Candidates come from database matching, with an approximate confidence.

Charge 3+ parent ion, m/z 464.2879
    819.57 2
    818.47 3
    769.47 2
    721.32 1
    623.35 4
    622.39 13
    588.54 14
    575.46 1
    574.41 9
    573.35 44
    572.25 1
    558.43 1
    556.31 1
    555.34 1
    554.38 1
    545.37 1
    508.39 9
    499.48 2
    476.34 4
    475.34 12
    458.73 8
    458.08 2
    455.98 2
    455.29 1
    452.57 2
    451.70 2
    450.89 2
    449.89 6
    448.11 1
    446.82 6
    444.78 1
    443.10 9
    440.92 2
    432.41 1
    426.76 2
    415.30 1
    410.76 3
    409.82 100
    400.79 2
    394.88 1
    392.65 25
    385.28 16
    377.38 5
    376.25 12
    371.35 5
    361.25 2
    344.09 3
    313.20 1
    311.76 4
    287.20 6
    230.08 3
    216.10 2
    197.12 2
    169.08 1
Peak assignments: 376.25 y1 | 475.34 y2 | 622.39 y3 | 311.76 y3^2+ | 818.47 y5 | 409.82 y5^2+ | 588.54 y6^2+ | 392.65 y6^3+ | 573.35 b3 | 287.20 b3^2+ | 385.28 b5^2+ | 458.73 b6^2+ | 508.39 b7^2+ | 449.89 b6-18^2+ | 476.34 y2 isotope | 574.41 b3 isotope | 623.35 y3 isotope | 819.57 y5 isotope
Likeliest peptide: SQK[+229.1629]PVM[+15.9949]VK[+229.1629]
How sure: very high, 99%
Theoretical neutral mass: 1389.8420 Da | Matched intensity: 79% | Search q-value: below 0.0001 | Species: Homo sapiens

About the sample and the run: Sample source (organism): Homo sapiens. Conditions of this sample: strain: SH-SY5Y; material: cell lysate; extract: streptavidin enrichment of probe-labelled proteins. Protease: trypsin. Tandem mass spectra were obtained on Orbitrap Fusion Lumos by means of CID fragmentation. Expect fragment mass errors of up to 0.5 m/z.